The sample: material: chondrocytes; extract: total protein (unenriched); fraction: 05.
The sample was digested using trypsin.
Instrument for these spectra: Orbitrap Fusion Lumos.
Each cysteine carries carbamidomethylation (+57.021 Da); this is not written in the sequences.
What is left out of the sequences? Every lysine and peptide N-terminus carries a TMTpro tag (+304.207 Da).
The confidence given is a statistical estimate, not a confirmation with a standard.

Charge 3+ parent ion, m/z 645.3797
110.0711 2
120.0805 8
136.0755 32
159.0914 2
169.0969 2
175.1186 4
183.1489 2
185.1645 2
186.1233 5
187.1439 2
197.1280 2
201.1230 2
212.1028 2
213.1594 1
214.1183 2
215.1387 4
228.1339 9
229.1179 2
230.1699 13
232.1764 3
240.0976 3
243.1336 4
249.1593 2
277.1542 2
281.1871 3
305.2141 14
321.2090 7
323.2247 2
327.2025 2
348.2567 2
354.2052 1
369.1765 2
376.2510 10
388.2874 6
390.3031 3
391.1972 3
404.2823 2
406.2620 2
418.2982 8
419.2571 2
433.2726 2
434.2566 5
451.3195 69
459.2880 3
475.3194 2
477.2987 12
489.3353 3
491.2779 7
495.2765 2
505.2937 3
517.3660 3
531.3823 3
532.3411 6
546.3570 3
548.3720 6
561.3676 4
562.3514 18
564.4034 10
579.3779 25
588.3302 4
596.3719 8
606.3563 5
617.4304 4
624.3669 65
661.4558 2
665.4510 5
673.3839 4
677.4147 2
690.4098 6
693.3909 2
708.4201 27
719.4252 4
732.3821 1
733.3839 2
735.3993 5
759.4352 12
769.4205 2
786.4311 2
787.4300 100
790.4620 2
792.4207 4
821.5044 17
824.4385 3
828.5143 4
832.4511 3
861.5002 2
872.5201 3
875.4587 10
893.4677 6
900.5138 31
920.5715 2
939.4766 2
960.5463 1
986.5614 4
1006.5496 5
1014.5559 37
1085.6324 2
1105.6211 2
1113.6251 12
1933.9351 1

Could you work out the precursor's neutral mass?
1933.117 Da = 3 × (m/z − 1.00728).

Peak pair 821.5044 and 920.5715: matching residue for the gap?
The two peaks differ by 99.0671; this matches valine (V), residue mass 99.0684.

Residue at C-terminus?
Lysine, K.

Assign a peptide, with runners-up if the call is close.
ATFYLNVLEQK
Posterior probability: 0.99
Other contenders: nothing close

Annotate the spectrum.
451.3195 y1 +K, 579.3779 y2 +Q, 708.4201 y3 +E, 821.5044 y4 +L, 920.5715 y5 +V, 376.2510 b1 +A, 477.2987 b2 +T, 624.3669 b3 +F, 787.4300 b4 +Y, 900.5138 b5 +L, 1014.5559 b6 +N, 1113.6251 b7 +V, 561.3676 y2-H2O, 562.3514 y2-NH3, 690.4098 y3-H2O, 459.2880 b2-H2O, 606.3563 b3-H2O, 769.4205 b4-H2O, 348.2567 a1, 596.3719 a3, 759.4352 a4, 872.5201 a5, 986.5614 a6, 1085.6324 a7, 185.1645 int VL-CO, 186.1233 int NV-CO, 213.1594 int VL, 214.1183 int NV, 215.1387 int LE-CO, 228.1339 int LN, 243.1336 int LE, 249.1593 int YL-CO, 277.1542 int YL, 327.2025 int LNV, 391.1972 int YLN, 120.0805 F immonium, 136.0755 Y immonium, 305.2141 cleaved tag

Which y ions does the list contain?
y1, y2, y3, y4 and y5.

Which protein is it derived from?
Coatomer subunit gamma-1 (Copg1, Q9QZE5), residues 528 to 538.

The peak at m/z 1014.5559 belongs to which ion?
At m/z 1014.5559: b6, corresponding to the first 6 residues (ATFYLN), charge 1+.